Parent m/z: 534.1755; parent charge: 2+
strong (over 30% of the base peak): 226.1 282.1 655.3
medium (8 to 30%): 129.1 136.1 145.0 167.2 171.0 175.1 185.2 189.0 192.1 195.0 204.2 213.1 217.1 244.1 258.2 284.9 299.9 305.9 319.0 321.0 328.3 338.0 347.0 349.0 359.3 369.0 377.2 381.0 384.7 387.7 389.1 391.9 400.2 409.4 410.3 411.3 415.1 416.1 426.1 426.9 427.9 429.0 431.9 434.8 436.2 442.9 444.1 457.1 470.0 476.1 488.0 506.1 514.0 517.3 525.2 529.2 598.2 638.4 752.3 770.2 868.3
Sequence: TDGS[Phospho]IS[Phospho]GDR
Probability correct: 0.95
Modifications: phosphorylation on S4 and phosphorylation on S6 | Chemical formula: C34H60N12O23P2 | Share of listed intensity explained: 14% | Bonds covered: 3 of 8 | Taxon: Mus musculus | Residues the ladder does not order: T1-D2, G3-S6, G7-D8
Peak assignments:
* 416.1 = y4-98
* 175.1 = y1
* 189.0 = a2
* 217.1 = b2
* 529.2 = y5-98
* 347.0 = y3
* 525.2 = p-18(2+)
* 868.3 = y8-98

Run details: This one is from Mus musculus. Experimental condition: material: endothelial cells; extract: phosphopeptide enrichment, TiO2. MS/MS acquired on Orbitrap Fusion Lumos. Fragments were measured at unit resolution, so match them within 0.5 m/z.